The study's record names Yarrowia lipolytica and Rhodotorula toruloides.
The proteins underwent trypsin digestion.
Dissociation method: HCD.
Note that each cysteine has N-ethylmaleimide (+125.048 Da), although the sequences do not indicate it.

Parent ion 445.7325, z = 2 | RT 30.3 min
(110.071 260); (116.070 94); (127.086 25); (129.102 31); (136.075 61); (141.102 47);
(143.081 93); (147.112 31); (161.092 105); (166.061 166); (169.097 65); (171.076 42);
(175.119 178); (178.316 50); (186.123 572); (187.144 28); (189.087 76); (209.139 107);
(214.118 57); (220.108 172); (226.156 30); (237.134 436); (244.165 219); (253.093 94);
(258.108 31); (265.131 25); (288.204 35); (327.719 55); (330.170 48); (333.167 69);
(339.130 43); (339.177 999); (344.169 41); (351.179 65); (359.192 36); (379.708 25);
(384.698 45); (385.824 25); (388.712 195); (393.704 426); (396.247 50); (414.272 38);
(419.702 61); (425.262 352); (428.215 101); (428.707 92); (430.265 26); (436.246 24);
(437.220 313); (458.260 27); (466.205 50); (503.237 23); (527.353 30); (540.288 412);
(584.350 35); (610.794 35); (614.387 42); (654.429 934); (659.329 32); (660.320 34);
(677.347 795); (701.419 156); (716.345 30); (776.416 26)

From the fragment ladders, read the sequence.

With a charge of 2+, the precursor at m/z 445.7325 amounts to 889.450 Da as a neutral molecule.

From a start of water plus a proton (19.018), the y ions read from the C-terminal end:
y1 175.119: +156.101 = R
y2 288.204: +113.085 = L/I
y3 425.262: +137.058 = H
y4 540.288: +115.026 = D
y5 677.347: +137.059 = H
y6 776.416: +99.069 = V
Mass difference, last y ion to MH+: 114.04 = N

Here is the b series, read from the N-terminus and starting from a proton (1.007):
b2 214.118: +213.111 = a gap that may be G + R, or N + V (this step gives no order)
b3 351.179: +137.061 = H
b4 466.205: +115.026 = D
b6 716.345: +250.140 = a gap that may be H + L/I (this step gives no order)
(MH+ - H2O) less the final b ion: 156.10 = R

Calculated mass 889.452 Da; matched peptide NVHDHLR. The ladders do not distinguish L from I.

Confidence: 0.99
Fragment annotation:
110.071: Imm-H
175.119: y_1
186.123: a_2
209.139: int VH-CO
214.118: b_2
237.134: int VH
253.093: int HD
288.204: y_2
330.170: y_5-H2O 2+
333.167: b_3-H2O
339.177: y_5 2+
351.179: b_3
379.708: y_6-H2O 2+
388.712: y_6 2+
425.262: y_3
437.220: precursor-NH3 2+
466.205: b_4
503.237: int HDHL
540.288: y_4
660.320: y_5-NH3
677.347: y_5
716.345: b_6
776.416: y_6